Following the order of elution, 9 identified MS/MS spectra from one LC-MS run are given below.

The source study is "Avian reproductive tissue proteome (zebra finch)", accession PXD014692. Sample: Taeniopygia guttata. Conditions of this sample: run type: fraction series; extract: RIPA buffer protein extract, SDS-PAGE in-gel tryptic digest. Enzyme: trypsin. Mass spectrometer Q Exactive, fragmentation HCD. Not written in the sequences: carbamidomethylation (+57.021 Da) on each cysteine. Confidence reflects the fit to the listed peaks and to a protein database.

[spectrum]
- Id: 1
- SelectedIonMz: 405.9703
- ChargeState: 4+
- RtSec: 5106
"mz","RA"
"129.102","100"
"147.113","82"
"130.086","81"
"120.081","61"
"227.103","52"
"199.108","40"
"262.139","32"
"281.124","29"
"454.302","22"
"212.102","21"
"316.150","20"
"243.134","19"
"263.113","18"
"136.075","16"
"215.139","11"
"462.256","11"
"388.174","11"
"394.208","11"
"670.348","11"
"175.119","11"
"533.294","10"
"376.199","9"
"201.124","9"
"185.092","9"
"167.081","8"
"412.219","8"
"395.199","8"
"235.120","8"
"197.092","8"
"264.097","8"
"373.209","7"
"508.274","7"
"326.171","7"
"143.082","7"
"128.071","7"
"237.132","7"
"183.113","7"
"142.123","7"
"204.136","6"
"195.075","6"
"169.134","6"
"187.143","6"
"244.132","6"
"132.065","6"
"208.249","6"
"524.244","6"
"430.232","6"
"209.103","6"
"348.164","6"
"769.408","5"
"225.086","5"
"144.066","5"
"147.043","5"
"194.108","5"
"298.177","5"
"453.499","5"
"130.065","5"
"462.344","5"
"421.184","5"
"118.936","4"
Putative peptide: NPSLLTPEVHASLDK
Confidence: secure
PTMs: none
Formula: C71H117N19O24
Peaks accounted for: 129.102 y1-18, 130.086 y1-17, 147.113 y1, 195.075 b2-17, 212.102 b2, 244.132 y2-18, 262.139 y2, 281.124 b3-18, 298.177 int. PSL, 316.150 int. SLD, 326.171 int. PEV, 394.208 b4-18, 395.199 b4-17, 412.219 b4, 462.256 y4, 508.274 b5-17, 533.294 y5, 670.348 y6, 769.408 y7

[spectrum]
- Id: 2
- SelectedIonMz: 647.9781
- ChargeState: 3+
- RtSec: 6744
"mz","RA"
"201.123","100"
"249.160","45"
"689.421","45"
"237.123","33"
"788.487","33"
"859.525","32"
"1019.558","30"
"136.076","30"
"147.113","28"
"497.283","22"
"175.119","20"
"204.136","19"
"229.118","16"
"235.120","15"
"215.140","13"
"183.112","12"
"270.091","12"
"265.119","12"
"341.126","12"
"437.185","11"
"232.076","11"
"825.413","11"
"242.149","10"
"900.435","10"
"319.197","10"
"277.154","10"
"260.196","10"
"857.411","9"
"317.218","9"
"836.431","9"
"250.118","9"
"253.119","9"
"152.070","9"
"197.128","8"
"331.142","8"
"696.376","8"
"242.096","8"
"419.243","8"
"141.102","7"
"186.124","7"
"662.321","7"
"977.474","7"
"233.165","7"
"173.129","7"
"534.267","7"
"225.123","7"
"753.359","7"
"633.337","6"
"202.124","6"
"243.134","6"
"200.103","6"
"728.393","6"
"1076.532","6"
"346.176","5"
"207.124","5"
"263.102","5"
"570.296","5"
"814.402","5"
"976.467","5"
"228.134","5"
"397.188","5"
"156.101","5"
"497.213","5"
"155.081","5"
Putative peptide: DLNARPM(+15.99)EVFM(+15.99)CSVLK
Confidence: probable
PTMs: oxidation on M7 and oxidation on M11
Formula: C82H136N22O26S3
Taxon: Taeniopygia guttata
Peaks accounted for: 147.113 y1, 201.123 a2, 215.140 y4-17^2+, 229.118 b2, 260.196 y2, 570.296 b5, 753.359 y6, 825.413 y14-64^2+, 836.431 y7-64, 857.411 y14^2+, 900.435 y7

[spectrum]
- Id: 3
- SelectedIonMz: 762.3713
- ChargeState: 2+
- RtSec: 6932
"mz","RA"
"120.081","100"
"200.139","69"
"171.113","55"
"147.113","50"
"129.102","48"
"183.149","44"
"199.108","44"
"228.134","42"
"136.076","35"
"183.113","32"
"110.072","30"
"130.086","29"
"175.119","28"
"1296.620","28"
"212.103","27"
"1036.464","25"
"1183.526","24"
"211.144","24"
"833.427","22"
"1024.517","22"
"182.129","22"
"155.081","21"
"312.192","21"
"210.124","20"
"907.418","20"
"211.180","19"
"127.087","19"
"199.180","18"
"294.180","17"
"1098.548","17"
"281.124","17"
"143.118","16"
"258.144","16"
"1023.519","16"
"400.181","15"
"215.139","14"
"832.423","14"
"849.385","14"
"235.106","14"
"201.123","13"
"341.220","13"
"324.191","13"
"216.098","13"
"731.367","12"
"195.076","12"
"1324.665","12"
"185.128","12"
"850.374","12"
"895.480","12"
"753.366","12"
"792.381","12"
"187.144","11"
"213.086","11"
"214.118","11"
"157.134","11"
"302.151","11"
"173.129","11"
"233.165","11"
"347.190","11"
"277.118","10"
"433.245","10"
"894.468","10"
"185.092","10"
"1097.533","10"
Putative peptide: QVLFEDACTLAEK
Confidence: secure
PTMs: only the fixed ones
Formula: C66H106N16O23S
Taxon: Taeniopygia guttata
Peaks accounted for: 120.081 imm. F, 129.102 y1-18, 130.086 y1-17, 147.113 y1, 200.139 a2, 210.124 b2-18, 228.134 b2, 258.144 y2-18, 324.191 b3-17, 341.220 b3, 347.190 y3, 753.366 prec-18^2+, 792.381 y7, 907.418 y8, 1036.464 y9, 1183.526 y10, 1296.620 y11

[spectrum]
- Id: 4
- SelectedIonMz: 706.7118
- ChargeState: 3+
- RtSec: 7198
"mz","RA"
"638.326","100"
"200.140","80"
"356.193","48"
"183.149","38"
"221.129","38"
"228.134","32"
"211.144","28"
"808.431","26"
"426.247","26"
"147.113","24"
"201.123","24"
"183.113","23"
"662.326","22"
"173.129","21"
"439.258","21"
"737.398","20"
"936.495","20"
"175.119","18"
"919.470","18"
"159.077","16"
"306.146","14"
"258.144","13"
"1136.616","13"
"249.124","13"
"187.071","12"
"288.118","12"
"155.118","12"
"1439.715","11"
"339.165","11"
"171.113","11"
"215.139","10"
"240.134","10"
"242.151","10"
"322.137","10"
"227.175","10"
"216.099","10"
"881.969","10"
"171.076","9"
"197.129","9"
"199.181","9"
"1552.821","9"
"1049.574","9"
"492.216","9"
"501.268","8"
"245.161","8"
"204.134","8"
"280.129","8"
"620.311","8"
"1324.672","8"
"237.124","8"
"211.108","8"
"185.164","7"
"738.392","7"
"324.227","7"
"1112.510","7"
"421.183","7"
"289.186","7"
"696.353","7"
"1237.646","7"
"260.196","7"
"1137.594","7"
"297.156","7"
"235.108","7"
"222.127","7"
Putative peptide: NLQPILDSTSIQAVPDHAAK
Confidence: secure
PTMs: none
Formula: C92H152N26O31
Peaks accounted for: 147.113 y1, 171.113 int. AV, 183.149 int. PI-28, 197.129 int. VP, 199.181 int. IL-28, 200.140 a2, 201.123 y2-17, 211.108 b2-17, 211.144 int. PI, 227.175 int. IL, 228.134 b2, 242.151 int. LQ, 289.186 y3, 324.227 int. PIL, 339.165 b3-17, 356.193 b3, 421.183 int. PDHA, 426.247 y4, 439.258 int. PILD, 492.216 int. PDHAA, 620.311 y6-18, 638.326 y6, 737.398 y7, 808.431 y8, 881.969 y17^2+, 919.470 y9-17, 936.495 y9, 1049.574 y10, 1136.616 y11, 1237.646 y12, 1324.672 y13, 1439.715 y14

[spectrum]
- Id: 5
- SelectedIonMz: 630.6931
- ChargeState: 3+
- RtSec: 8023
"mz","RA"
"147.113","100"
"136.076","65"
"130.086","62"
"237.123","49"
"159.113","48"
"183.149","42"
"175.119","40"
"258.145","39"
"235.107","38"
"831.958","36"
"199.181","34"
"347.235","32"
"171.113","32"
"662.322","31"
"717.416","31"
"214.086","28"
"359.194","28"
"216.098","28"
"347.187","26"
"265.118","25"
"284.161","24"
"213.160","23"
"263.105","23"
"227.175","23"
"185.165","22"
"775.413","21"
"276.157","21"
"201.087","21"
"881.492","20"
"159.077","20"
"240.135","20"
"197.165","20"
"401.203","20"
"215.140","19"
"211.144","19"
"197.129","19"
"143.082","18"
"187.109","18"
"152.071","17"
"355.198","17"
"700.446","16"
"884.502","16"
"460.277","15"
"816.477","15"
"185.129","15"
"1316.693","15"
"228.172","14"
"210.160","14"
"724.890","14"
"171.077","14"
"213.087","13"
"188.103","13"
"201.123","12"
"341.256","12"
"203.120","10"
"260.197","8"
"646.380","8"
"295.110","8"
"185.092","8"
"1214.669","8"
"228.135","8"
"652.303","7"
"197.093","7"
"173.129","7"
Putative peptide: KVLTSFGEAIKNLDNLK
Confidence: probable
PTMs: none
Formula: C85H144N22O26
Taxon: Taeniopygia guttata
Peaks accounted for: 130.086 y1-17, 147.113 y1, 210.160 b2-18, 211.144 b2-17, 228.172 b2, 260.197 y2, 341.256 b3, 724.890 y13^2+, 775.413 y14^2+, 831.958 y15^2+, 881.492 y16^2+, 1214.669 y11

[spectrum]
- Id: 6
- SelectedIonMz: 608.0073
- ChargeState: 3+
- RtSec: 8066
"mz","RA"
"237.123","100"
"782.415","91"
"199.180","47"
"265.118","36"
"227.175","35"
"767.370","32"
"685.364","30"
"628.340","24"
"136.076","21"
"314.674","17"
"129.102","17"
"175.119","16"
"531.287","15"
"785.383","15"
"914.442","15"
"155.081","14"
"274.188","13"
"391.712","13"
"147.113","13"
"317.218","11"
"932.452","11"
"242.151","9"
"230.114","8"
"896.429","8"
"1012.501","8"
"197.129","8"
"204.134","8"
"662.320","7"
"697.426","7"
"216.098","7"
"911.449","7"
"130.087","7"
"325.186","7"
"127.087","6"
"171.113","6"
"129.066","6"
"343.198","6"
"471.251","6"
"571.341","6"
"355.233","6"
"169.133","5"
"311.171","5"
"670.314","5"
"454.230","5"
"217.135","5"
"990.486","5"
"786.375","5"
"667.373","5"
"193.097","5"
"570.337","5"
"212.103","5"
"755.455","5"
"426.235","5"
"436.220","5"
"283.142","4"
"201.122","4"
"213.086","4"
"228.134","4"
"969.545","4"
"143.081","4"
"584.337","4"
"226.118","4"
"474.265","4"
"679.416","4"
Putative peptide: LLIGATQLTEPGPGAEVR
Confidence: secure
PTMs: none
Formula: C80H136N22O26
Taxon: Taeniopygia guttata
Peaks accounted for: 175.119 y1, 199.180 a2, 212.103 int. GPG, 226.118 int. PGA, 227.175 b2, 230.114 int. GAT, 242.151 int. IGA, 274.188 y2, 283.142 int. GPGA, 314.674 y6^2+, 325.186 int. TQL-18, 343.198 int. TQL, 355.233 int. LIGA, 391.712 y8^2+, 454.230 int. PGAEV, 474.265 y4, 531.287 y5, 628.340 y6, 679.416 b7-18, 685.364 y7, 697.426 b7, 782.415 y8, 911.449 y9, 1012.501 y10

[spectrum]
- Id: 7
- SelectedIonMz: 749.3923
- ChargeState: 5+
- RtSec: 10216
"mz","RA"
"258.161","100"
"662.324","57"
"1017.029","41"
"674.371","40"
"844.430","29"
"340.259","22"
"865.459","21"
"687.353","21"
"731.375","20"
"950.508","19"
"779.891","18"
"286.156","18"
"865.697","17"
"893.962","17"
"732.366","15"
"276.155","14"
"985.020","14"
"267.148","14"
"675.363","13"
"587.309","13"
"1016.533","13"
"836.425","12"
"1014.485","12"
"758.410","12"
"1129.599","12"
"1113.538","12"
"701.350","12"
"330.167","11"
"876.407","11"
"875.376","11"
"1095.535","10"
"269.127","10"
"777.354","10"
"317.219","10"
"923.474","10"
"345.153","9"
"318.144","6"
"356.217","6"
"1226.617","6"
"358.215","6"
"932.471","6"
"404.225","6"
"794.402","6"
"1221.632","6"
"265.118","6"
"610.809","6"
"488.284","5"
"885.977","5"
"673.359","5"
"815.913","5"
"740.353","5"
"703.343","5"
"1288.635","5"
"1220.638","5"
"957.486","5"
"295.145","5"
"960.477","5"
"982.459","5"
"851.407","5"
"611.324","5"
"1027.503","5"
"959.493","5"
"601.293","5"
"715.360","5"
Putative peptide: WVPEITHHCPKTPFLLVGTQIDLRDDPSTIEK
Confidence: probable
PTMs: only the fixed ones
Formula: C169H264N44O50S
Taxon: Taeniopygia guttata
Peaks accounted for: 258.161 a2, 276.155 y2, 286.156 b2, 358.215 int. PFL, 587.309 y10^2+, 674.371 y6, 815.913 y14^2+, 844.430 y15^2+, 893.962 y16^2+, 950.508 y17^2+, 1288.635 y11

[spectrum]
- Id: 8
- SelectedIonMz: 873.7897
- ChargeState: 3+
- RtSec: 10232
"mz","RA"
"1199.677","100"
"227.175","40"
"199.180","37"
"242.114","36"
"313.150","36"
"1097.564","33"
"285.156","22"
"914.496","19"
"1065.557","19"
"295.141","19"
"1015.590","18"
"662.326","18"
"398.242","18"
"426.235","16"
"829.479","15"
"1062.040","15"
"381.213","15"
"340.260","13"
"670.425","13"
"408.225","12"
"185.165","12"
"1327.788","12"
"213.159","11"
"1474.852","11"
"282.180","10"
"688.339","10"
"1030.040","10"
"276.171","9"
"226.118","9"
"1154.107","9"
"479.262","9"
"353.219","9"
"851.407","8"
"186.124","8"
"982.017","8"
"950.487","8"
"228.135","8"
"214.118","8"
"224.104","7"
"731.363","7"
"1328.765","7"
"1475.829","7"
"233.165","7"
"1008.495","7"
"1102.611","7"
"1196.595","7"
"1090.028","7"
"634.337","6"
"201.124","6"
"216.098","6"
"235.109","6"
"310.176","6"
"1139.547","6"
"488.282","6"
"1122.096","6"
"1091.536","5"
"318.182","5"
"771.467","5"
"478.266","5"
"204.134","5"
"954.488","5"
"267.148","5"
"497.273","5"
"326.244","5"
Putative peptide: SGPALACGNAM(+15.99)VFKPSPFTPISVVR
Confidence: secure
PTMs: oxidation on M11
Formula: C117H187N31O33S2
Taxon: Taeniopygia guttata
Peaks accounted for: 201.124 int. IS, 214.118 a3, 224.104 b3-18, 226.118 int. GPA, 242.114 b3, 276.171 int. FK, 282.180 int. PAL, 285.156 a4, 295.141 b4-18, 313.150 b4, 353.219 int. PALA, 398.242 a5, 408.225 b5-18, 426.235 b5, 479.262 b6-18, 497.273 b6, 670.425 y6, 771.467 y7, 851.407 b17^2+, 982.017 y18^2+, 1015.590 y9, 1030.040 y19-64^2+, 1062.040 y19^2+, 1065.557 y20-64^2+, 1097.564 y20^2+, 1102.611 y10, 1122.096 y21-64^2+, 1154.107 y21^2+, 1199.677 y11, 1327.788 y12, 1474.852 y13

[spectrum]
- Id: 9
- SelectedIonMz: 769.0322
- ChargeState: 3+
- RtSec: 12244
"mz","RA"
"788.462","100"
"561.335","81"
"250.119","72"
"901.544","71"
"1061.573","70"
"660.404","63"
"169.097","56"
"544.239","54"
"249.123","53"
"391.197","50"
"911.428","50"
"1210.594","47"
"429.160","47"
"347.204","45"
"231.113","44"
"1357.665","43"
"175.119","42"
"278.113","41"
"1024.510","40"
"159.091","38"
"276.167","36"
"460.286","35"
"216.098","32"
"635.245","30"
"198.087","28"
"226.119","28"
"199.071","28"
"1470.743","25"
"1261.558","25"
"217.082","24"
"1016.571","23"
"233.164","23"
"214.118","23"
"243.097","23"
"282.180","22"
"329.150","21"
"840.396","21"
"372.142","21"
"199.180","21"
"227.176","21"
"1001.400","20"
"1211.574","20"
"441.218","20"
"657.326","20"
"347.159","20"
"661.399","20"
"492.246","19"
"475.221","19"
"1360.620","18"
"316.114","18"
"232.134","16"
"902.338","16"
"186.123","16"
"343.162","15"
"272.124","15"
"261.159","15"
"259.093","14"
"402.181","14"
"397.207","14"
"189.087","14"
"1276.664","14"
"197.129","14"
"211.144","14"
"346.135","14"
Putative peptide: EFSEENVLFWLACEEFKK
Confidence: probable
PTMs: only the fixed ones
Formula: C107H153N23O32S
Taxon: Taeniopygia guttata
Peaks accounted for: 159.091 imm. W, 249.123 a2, 276.167 y4^2+, 346.135 b3-18, 840.396 y6, 911.428 y7, 1024.510 y8, 1210.594 y9, 1357.665 y10, 1470.743 y11